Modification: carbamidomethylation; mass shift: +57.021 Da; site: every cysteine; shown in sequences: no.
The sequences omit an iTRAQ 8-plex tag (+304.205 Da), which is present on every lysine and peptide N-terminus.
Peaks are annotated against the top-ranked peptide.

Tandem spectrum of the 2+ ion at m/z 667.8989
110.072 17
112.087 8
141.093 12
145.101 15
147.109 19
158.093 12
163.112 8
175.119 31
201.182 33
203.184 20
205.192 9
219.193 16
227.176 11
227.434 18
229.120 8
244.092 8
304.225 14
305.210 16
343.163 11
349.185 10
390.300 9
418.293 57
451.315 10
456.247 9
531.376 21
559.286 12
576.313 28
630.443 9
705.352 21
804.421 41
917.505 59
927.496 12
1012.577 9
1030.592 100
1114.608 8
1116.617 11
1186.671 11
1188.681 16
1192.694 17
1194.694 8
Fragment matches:
| m/z | ion |
|---|---|
| 112.09 | immonium R-17 |
| 158.09 | y(1)-17 |
| 175.12 | y(1) |
| 229.12 | int(VE) |
| 244.09 | int(EN) |
| 343.16 | int(VEN) |
| 349.19 | y(3) |
| 390.30 | a(1) |
| 418.29 | b(1) |
| 456.25 | int(IVEN) |
| 531.38 | b(2) |
| 559.29 | y(5)-17 |
| 576.31 | y(5) |
| 630.44 | b(3) |
| 705.35 | y(6) |
| 804.42 | y(7) |
| 917.51 | y(8) |
Leading candidate: LIVENLSSR
Posterior probability: 99%
Modifications: only the fixed ones | Monoisotopic mass: 1333.7872 Da | Mass error: -3.0 ppm | Bond coverage: 6 of 8 | Observed mass: 1333.783 Da | Order not fixed by the main ion series: N5-L6

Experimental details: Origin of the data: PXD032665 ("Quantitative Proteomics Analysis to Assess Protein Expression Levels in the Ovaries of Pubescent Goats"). The sample is from Capra hircus. Experimental condition: strain: Anhui white goat; material: ovary; itraq mix: prepubertal and pubertal ovaries. The proteins were cleaved with trypsin. Note that the instrument was Q Exactive HF.